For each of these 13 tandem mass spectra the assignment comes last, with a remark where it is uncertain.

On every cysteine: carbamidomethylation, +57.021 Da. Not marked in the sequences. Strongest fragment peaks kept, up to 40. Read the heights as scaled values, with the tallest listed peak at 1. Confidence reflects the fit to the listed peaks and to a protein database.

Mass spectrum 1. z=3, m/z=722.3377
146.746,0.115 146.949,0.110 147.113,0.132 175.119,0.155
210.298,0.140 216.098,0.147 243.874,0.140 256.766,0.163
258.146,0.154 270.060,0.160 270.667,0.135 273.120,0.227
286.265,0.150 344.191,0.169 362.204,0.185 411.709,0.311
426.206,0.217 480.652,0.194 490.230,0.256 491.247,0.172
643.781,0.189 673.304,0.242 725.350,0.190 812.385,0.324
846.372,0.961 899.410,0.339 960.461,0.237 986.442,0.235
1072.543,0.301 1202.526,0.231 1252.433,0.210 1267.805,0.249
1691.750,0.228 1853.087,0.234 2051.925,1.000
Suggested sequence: IPDSTHAQLESSSSSFESQK
Assignment confidence: 90%
Close rivals: n/a
Identified fragments: y1 = 147.113 | y3 = 362.204 | y4 = 491.247 | y6 = 725.350 | y7 = 812.385 | y8 = 899.410 | y9 = 986.442 | y11 = 1202.526 | y19 = 2051.925 | y2-NH3 = 258.146 | y3-H2O = 344.191

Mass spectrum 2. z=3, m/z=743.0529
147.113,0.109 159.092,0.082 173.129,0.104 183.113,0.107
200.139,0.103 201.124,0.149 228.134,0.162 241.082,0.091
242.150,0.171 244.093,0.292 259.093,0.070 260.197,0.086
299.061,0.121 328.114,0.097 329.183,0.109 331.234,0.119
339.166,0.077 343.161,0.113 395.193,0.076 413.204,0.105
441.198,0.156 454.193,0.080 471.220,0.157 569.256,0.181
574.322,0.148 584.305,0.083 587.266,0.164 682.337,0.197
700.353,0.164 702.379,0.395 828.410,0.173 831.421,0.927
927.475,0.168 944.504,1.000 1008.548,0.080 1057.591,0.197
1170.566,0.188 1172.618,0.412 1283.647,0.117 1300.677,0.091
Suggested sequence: EESLQIQVQDILEQNEALK
Assignment confidence: 99%
Close rivals: n/a
Identified fragments: y1 = 147.113 | y2 = 260.197 | y3 = 331.234 | y5 = 574.322 | y6 = 702.379 | y7 = 831.421 | y8 = 944.504 | y9 = 1057.591 | y10 = 1172.618 | y11 = 1300.677 | b2 = 259.093 | b5 = 587.266 | b6 = 700.353 | b7 = 828.410 | b8 = 927.475 | b10 = 1170.566 | b11 = 1283.647 | b2-H2O = 241.082 | b3-H2O = 328.114 | b4-H2O = 441.198 | b5-H2O = 569.256 | b6-H2O = 682.337 | internal SL-CO = 173.129 | internal SL-H2O = 183.113 | internal QV-CO = 200.139 | internal SL = 201.124 | internal QV = 228.134 | internal LQ = 242.150 | internal QD = 244.093 | internal SLQ = 329.183 | internal VQD = 343.161 | internal QVQD = 471.220

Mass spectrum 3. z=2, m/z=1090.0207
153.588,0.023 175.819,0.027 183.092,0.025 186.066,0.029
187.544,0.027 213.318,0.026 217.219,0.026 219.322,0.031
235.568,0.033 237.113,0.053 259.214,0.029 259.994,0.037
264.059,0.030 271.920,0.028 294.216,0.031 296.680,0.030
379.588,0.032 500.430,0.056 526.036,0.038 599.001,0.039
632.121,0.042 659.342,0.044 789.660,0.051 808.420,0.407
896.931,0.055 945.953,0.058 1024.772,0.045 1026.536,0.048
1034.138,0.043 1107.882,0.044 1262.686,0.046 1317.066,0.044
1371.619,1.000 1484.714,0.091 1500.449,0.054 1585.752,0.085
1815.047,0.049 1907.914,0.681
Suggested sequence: VGDPPQTLPEEPMEVQGAER
Assignment confidence: 90%
Close rivals: n/a
Identified fragments: y6 = 659.342 | y12 = 1371.619 | y13 = 1484.714 | y14 = 1585.752 | y17 = 1907.914 | b8 = 808.420 | y16-H2O++ = 896.931 | y17-NH3++ = 945.953

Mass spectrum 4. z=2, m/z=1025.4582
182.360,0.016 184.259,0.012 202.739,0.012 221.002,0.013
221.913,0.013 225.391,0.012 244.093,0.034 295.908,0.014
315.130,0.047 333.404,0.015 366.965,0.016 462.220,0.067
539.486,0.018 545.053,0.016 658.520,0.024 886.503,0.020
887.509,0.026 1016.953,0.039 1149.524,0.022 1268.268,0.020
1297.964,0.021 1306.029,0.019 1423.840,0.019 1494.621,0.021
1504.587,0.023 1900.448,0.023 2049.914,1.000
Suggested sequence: DQALKDDDAETGLTDGEEK
Assignment confidence: 90%
Close rivals: n/a
Identified fragments: y4 = 462.220 | y11 = 1149.524 | y14 = 1494.621 | b2 = 244.093 | b3 = 315.130 | prec-NH3++ = 1016.953 | prec = 2049.914

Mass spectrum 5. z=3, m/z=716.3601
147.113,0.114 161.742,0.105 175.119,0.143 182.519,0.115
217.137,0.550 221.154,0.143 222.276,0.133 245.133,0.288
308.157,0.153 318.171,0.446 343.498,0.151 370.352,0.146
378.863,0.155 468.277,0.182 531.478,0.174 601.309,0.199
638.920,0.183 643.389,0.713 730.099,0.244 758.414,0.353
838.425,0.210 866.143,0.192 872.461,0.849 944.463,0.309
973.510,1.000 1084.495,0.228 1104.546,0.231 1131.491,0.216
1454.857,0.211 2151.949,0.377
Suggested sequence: MLLDPM(ox)GGIVMTNDGNAILR
Assignment confidence: 90%
Close rivals: n/a
Identified fragments: y1 = 175.119 | y6 = 643.389 | y7 = 758.414 | y8 = 872.461 | y9 = 973.510 | y10 = 1104.546 | b2 = 245.133 | b9 = 944.463 | a2 = 217.137

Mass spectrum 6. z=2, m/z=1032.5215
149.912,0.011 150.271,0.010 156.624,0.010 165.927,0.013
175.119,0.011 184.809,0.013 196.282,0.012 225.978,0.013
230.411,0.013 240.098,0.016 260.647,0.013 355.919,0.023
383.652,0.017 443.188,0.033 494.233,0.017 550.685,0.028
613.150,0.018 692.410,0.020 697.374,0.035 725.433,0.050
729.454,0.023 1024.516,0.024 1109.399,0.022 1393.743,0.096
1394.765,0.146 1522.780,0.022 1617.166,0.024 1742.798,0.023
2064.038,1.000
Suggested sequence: DAQQVEPEGQEKPSPAVVR
Assignment confidence: 90%
Close rivals: n/a
Identified fragments: y1 = 175.119 | y7 = 725.433 | y13 = 1393.743 | y13++ = 697.374 | y14 = 1522.780 | b4 = 443.188 | prec = 2064.038

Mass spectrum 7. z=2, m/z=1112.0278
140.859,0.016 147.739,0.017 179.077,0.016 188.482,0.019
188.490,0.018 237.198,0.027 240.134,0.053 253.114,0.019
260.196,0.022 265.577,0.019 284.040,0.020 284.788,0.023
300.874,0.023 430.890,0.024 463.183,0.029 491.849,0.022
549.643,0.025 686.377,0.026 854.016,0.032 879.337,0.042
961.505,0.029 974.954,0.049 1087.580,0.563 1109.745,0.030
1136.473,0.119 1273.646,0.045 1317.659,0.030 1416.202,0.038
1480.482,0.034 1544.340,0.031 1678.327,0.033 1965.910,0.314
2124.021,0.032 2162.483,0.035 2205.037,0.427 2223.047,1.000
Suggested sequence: EKPSYDTEADPSEGLMNVLK
Assignment confidence: 60%
Close rivals: n/a
Identified fragments: y2 = 260.196 | y10 = 1087.580 | y12 = 1273.646 | y18 = 1965.910 | b10 = 1136.473 | b2-H2O = 240.134 | prec = 2223.047 | internal PSYD = 463.183

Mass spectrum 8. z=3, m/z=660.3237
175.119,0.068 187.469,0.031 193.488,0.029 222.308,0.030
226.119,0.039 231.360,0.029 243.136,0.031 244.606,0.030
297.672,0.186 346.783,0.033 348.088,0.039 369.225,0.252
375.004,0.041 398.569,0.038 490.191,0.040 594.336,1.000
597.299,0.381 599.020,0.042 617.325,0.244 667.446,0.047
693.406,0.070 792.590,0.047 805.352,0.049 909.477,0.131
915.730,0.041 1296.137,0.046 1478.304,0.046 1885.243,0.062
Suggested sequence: QKAPGNGDGGSTSEVPQPPR
Assignment confidence: 90%
Close rivals: n/a
Identified fragments: y1 = 175.119 | y3 = 369.225 | y5 = 594.336 | y5++ = 297.672 | y6 = 693.406 | y8 = 909.477 | y12-H2O++ = 597.299 | internal PQ = 226.119

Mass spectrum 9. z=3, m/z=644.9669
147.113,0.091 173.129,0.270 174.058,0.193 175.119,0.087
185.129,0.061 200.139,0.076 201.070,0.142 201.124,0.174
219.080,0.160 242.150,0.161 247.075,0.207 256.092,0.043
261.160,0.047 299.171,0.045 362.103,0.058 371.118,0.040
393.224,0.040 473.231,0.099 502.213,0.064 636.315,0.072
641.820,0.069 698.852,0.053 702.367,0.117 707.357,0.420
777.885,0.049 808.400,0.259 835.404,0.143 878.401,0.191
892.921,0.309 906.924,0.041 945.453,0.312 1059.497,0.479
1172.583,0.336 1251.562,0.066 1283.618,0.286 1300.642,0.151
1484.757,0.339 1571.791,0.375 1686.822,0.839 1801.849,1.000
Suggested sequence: MDDSALQLNHTANEFAR
Assignment confidence: 99%
Close rivals: n/a
Identified fragments: y1 = 175.119 | y3 = 393.224 | y5 = 636.315 | y7 = 808.400 | y8 = 945.453 | y8++ = 473.231 | y9 = 1059.497 | y10 = 1172.583 | y11 = 1300.642 | y13 = 1484.757 | y14 = 1571.791 | y15 = 1686.822 | y16 = 1801.849 | b2 = 247.075 | b3 = 362.103 | y11-NH3 = 1283.618 | y11-H2O++ = 641.820 | y12-NH3++ = 698.852 | y14-NH3++ = 777.885 | y15-NH3++ = 835.404 | y16-NH3++ = 892.921 | a2 = 219.080 | internal AL = 185.129 | internal LQ = 242.150

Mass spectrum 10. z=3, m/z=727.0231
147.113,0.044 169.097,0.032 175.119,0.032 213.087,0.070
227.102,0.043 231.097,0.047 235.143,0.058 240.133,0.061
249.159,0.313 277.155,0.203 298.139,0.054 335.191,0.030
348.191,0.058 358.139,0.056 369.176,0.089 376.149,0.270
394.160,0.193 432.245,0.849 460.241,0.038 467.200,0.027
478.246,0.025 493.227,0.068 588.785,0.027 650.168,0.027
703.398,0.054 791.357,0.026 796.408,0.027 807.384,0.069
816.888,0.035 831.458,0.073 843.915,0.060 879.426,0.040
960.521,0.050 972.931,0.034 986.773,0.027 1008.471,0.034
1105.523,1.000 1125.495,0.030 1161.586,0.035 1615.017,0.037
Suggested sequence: ETYVPAAEASSNQQTGLPSTK
Assignment confidence: 90%
Close rivals: n/a
Identified fragments: y1 = 147.113 | y3 = 335.191 | y4 = 432.245 | y7 = 703.398 | y8 = 831.458 | y17++ = 843.915 | b2 = 231.097 | b3 = 394.160 | b4 = 493.227 | b2-H2O = 213.087 | b3-H2O = 376.149 | internal PA = 169.097 | internal PAA = 240.133 | internal PAAE = 369.176

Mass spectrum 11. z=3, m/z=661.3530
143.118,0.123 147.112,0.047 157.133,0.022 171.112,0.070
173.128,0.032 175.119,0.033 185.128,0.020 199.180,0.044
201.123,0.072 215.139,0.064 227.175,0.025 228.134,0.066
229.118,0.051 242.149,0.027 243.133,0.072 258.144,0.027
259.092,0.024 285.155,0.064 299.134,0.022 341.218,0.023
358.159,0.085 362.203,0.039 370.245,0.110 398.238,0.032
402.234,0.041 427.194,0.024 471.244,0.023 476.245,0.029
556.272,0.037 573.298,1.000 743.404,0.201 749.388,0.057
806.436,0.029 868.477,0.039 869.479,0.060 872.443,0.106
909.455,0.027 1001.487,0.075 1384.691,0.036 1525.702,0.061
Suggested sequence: GLGGILLEDIEEGLPNSQK
Assignment confidence: 99%
Close rivals: n/a
Identified fragments: y1 = 147.112 | y3 = 362.203 | y4 = 476.245 | y5 = 573.298 | y7 = 743.404 | y8 = 872.443 | y9 = 1001.487 | b2 = 171.112 | b3 = 228.134 | b4 = 285.155 | b5 = 398.238 | b9 = 868.477 | y2-NH3 = 258.144 | y5-NH3 = 556.272 | a2 = 143.118 | a5 = 370.245 | internal IL-CO = 199.180 | internal DI-CO = 201.123 | internal LE-CO = 215.139 | internal IL = 227.175 | internal DI = 229.118 | internal LE = 243.133 | internal EE = 259.092 | internal PNS = 299.134 | internal LGGI = 341.218 | internal LED = 358.159 | internal PNSQ = 427.194 | internal LLED = 471.244

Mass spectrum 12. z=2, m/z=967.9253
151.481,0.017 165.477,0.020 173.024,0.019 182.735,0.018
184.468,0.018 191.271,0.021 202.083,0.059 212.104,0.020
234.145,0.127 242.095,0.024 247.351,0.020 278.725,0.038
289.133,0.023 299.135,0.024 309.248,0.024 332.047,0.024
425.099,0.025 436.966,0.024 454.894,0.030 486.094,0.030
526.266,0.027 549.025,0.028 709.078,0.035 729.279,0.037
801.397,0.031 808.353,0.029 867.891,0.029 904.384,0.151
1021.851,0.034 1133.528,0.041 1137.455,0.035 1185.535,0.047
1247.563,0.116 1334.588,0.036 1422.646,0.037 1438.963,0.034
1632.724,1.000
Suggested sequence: NSTPNSSGGGGGGSGGNDQLSK
Assignment confidence: 90%
Close rivals: n/a
Identified fragments: y2 = 234.145 | y13 = 1133.528 | y15 = 1247.563 | y16 = 1334.588 | y19 = 1632.724 | b2 = 202.083 | y19-NH3++ = 808.353 | internal PN = 212.104 | internal PNS = 299.135

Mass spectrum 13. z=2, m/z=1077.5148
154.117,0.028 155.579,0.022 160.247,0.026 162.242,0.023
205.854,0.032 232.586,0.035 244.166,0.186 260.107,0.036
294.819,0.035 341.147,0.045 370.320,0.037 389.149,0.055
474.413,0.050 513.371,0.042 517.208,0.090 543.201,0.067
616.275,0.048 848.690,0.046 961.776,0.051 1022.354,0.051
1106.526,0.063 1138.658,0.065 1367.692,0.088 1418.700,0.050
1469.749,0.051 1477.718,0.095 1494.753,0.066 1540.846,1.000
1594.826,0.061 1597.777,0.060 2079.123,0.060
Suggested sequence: DSDGSVVQFLYGEDGLDIPK
Assignment confidence: 60%
Close rivals: n/a
Identified fragments: y2 = 244.166 | y10 = 1106.526 | y13 = 1494.753 | y13-NH3 = 1477.718 | b6-H2O = 543.201

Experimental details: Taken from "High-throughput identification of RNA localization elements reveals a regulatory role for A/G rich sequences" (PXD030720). The biological material was derived from Mus musculus. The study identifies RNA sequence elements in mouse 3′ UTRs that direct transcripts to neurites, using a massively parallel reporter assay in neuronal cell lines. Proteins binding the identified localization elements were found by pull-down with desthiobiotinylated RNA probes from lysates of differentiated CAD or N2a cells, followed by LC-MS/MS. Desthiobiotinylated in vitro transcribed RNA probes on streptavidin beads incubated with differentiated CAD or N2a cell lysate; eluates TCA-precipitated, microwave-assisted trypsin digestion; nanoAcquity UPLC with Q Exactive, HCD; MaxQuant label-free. The digesting enzyme was trypsin. Mass spectrometer used: Q Exactive HF. Note that fragments of known charge are reported as if singly charged.